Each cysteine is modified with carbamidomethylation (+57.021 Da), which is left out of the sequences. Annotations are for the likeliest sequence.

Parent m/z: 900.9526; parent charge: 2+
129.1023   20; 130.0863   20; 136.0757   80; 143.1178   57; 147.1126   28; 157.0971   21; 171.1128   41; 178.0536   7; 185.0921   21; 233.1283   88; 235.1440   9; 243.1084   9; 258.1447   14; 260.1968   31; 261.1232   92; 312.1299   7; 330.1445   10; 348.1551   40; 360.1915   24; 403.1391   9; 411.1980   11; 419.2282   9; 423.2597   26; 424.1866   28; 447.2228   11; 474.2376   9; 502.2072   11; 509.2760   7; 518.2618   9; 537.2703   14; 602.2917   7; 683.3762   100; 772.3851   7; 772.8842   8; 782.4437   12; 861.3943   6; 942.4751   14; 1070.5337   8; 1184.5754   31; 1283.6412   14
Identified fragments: 147.1126 -> y1; 260.1968 -> y2; 423.2597 -> y3; 683.3762 -> y5; 782.4437 -> y6; 942.4751 -> y7; 1070.5337 -> y8; 1184.5754 -> y9; 1283.6412 -> y10; 772.3851 -> y12^2; 171.1128 -> b2; 258.1447 -> b3; 518.2618 -> b5; 129.1023 -> y1-18; 130.0863 -> y1-17; 143.1178 -> a2; 157.0971 -> int(SP-28); 185.0921 -> int(SP); 233.1283 -> int(PY-28); 243.1084 -> int(NQ); 261.1232 -> int(PY); 330.1445 -> int(SPY-18); 348.1551 -> int(SPY); 360.1915 -> int(PYV); 403.1391 -> int(NQC); 424.1866 -> int(PYY); 447.2228 -> int(VSPY); 474.2376 -> int(PYVN); 502.2072 -> int(VNQC); 537.2703 -> int(PYYL); 602.2917 -> int(PYVNQ); 136.0757 -> immonium Y; 772.8842 -> y12^2 iso1
Best hit: AVSPYVNQCVPYYLK
How sure: 99%
Alternatives: none
Mods: only the fixed ones | Precursor error: -0.6 ppm | Explained intensity: 94% | Backbone bonds with an ion: 11 of 14 | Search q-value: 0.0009 | Precursor neutral mass: 1799.891 Da

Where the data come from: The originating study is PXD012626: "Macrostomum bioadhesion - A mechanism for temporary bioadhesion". The biological source of the sample is Macrostomum lignano. Conditions of this sample: strain: DV1; material: adhesive footprints. Peptides were generated by digestion with trypsin. MS/MS on Q Exactive, fragmentation by HCD.